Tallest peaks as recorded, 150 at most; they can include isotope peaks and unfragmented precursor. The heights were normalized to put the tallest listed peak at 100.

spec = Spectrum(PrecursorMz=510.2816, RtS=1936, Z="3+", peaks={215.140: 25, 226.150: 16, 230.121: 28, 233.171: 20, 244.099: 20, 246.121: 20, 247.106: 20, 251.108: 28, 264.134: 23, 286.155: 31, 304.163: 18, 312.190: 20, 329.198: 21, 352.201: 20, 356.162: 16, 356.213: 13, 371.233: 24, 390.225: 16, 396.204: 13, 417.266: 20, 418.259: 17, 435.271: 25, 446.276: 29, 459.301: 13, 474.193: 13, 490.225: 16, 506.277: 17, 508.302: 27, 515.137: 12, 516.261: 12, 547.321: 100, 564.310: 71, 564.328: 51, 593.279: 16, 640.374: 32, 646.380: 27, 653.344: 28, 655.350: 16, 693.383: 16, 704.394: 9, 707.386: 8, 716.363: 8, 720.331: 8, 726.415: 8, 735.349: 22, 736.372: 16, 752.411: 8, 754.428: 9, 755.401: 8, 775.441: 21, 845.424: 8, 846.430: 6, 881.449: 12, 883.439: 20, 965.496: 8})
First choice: TPITQVNEVTGTLR
Confidence: probable, 90%
Close rivals: -
Elemental formula: C65H113N19O23
Theoretical neutral mass: 1527.8257 Da
Error: -1.8 ppm
Intensity explained: 25%
Bonds covered: 6 of 13
Protein: Large ribosomal subunit protein mL49 (Mrpl49, Q9CQ40)
Species: Mus musculus
Assignments:
b_3: 312.190
y_3-H2O: 371.233
y_4: 446.276
y_5: 547.321
b_6: 640.374
y_6: 646.380
y_7: 775.441
b_8: 883.439
b_9-NH3: 965.496

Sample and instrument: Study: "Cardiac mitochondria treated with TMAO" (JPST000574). The sample under study is from Mus musculus. Conditions of this sample: run type: fraction series; material: cardiac mitochondria; extract: SDS-PAGE in-gel tryptic digest. Peptides were produced with trypsin as the protease. The experiment used TripleTOF 5600 as its mass spectrometer.